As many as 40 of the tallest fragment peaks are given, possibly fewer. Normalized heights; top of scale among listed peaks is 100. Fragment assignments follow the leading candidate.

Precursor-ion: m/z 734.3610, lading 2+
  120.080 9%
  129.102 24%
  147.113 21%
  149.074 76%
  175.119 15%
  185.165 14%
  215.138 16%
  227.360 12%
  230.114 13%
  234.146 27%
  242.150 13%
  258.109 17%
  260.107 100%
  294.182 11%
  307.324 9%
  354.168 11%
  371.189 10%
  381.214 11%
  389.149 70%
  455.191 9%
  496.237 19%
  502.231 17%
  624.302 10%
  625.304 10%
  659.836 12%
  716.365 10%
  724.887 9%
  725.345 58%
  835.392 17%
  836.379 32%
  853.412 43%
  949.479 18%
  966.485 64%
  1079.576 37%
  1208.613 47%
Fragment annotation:
  120.080 F immonium
  129.102 y1-H2O
  147.113 y1
  230.114 QT internal
  234.146 y2
  242.150 LQ internal
  258.109 QE internal
  260.107 b2
  354.168 y6-H2O++
  381.214 y3
  389.149 b3
  496.237 y4
  502.231 b4
  624.302 y5
  659.836 y11-H2O++
  725.345 y6
  835.392 y7-H2O
  836.379 y7-NH3
  853.412 y7
  949.479 y8-NH3
  966.485 y8
  1079.576 y9
  1208.613 y10
Top hit: MQELLQTQDFSK [99%]
Chemical formula: C63H102N16O22S
Matched intensity: 77%
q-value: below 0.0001
Species: Homo sapiens
Neutral mass: 1466.707 Da

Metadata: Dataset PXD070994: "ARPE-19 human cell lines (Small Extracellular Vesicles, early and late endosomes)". In terms of species, the sample is from Homo sapiens. The digesting enzyme was trypsin. The peptides were measured on Q Exactive HF.